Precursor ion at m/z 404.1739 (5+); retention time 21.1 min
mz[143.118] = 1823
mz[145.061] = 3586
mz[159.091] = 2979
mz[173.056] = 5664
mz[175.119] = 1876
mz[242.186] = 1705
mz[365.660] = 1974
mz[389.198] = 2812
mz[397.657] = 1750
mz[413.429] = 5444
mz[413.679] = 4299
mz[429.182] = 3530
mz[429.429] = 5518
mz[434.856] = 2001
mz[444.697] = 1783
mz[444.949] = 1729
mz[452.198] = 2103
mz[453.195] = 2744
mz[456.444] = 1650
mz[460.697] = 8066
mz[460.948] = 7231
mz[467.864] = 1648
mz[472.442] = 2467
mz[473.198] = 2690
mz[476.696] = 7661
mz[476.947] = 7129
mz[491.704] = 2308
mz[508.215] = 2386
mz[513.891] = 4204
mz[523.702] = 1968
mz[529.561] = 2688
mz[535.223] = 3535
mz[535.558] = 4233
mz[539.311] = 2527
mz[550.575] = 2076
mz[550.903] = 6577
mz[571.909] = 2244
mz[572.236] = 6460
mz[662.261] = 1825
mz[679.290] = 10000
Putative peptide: IGDQWDKQHDM[Oxidation]GHM[Oxidation]MR (toss-up, 45%); else IGDQWDKQHDM[Oxidation]GHMM[Oxidation]R (toss-up, 40%)
The fragments leave the site open.
Protein match: Fibronectin (FN1, P02751)
Ion assignments (top candidate):
535.558: y12³⁺ isotope
535.223: y12³⁺
159.091: Imm-W
389.198: y3-CH4SO
453.195: y3
473.198: y11³⁺
491.704: y8-CH4SO²⁺
434.856: y10³⁺
365.660: y6-CH4SO²⁺
523.702: y8²⁺
175.119: y1
143.118: a2
397.657: y6²⁺

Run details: Sample species: Homo sapiens. Proteins were proteolysed with trypsin. Fragmented by HCD.